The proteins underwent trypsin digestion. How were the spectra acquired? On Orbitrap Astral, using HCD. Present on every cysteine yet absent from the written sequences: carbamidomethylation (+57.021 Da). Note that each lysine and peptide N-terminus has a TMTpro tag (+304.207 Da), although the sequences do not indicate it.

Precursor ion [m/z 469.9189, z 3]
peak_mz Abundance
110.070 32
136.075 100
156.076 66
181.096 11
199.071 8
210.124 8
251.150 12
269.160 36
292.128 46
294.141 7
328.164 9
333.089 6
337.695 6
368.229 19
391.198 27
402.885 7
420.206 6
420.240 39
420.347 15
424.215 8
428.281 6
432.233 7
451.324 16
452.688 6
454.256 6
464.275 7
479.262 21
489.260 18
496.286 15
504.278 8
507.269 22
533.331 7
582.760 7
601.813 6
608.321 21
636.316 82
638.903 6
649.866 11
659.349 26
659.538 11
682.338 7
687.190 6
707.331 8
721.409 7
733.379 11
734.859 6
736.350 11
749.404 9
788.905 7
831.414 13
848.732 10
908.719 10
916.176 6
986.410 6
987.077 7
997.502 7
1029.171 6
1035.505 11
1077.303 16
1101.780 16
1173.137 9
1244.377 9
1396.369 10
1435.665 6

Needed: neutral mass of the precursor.
1406.735 Da. Working: subtract the proton mass 1.00728 from the m/z, then multiply by 3.

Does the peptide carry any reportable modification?
No, there is none to report.

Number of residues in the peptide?
The peptide has 9 residues.

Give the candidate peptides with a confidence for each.
DSELYQVLH, probability 99%

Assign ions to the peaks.
136.075 Imm-Y, 636.316 b3+, 156.076 y1+, 292.128 int(YQ), 420.240 b1+, 269.160 y2+, 110.070 Imm-H, 391.198 int(YQV), 659.349 y5+, 507.269 b2+, 608.321 a3+, 479.262 y4-NH3+, 368.229 y3+, 489.260 b2-H2O+, 496.286 y4+, 251.150 y2-H2O+, 749.404 b4+, 504.278 int(LYQV)